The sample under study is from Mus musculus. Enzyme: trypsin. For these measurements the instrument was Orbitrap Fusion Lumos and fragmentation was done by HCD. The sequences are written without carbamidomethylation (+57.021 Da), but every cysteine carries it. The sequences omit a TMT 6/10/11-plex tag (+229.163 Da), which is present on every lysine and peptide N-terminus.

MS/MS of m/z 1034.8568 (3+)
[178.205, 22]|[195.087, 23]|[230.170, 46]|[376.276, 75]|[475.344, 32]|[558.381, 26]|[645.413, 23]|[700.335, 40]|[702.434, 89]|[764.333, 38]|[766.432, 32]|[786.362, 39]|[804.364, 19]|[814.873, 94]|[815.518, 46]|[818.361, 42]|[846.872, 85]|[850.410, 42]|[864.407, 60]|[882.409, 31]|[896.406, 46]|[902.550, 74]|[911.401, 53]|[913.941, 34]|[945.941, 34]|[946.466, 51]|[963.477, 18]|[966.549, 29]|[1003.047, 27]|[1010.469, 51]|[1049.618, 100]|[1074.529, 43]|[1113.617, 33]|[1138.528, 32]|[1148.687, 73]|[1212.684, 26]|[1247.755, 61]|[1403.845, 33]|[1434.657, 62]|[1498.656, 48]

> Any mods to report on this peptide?
Yes. What should be reported: oxidation on M2 and oxidation on M22.

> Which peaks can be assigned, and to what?
230.170 [tag ion]; 376.276 [y1]; 475.344 [y2]; 558.381 [y3-CH4SO]; 645.413 [y4-CH4SO]; 700.335 [b4-CH4SO]; 702.434 [y5-CH4SO]; 764.333 [b4]; 766.432 [y5]; 815.518 [y6-CH4SO]; 818.361 [b12++]; 846.872 [b13++]; 896.406 [b14++]; 902.550 [y7-CH4SO]; 911.401 [b5]; 945.941 [b15++]; 946.466 [b6-CH4SO]; 966.549 [y7]; 1010.469 [b6]; 1049.618 [y8-CH4SO]; 1074.529 [b7-CH4SO]; 1113.617 [y8]; 1138.528 [b7]; 1148.687 [y9-CH4SO]; 1212.684 [y9]; 1247.755 [y10-CH4SO]; 1403.845 [y12-CH4SO]; 1434.657 [b11-CH4SO]; 1498.656 [b11]

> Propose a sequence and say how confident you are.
{"EM(ox)EEFVQSSGEHGVVVFSLGSM(ox)VK": "99%"}

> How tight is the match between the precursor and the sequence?
Using the theoretical m/z of 1034.8558, one obtains an error of +1.0 ppm.